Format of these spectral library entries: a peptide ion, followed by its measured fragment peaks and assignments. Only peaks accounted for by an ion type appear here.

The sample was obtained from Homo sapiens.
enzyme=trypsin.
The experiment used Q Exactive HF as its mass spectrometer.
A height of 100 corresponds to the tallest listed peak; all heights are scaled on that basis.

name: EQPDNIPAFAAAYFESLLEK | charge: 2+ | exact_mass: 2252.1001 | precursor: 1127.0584
mz        I         assignment
-----------------------------
1556.829  100       y14
440.213   88        int. PDNI
679.312   45        b6-H2O
697.315   28        b6
680.300   28        b6-NH3
240.097   26        b2-H2O
865.482   25        y7
258.110   23        b2
1170.614  22        y10
1028.534  22        y8
589.350   20        y5
1099.562  20        y9
1241.654  20        y11
566.217   17        b5-H2O
387.205   17        int. PAFA
316.164   17        int. PAF
567.203   16        b5-NH3
718.403   15        y6
377.182   15        int. AAAY
389.241   14        y3
Est. probability: 0.99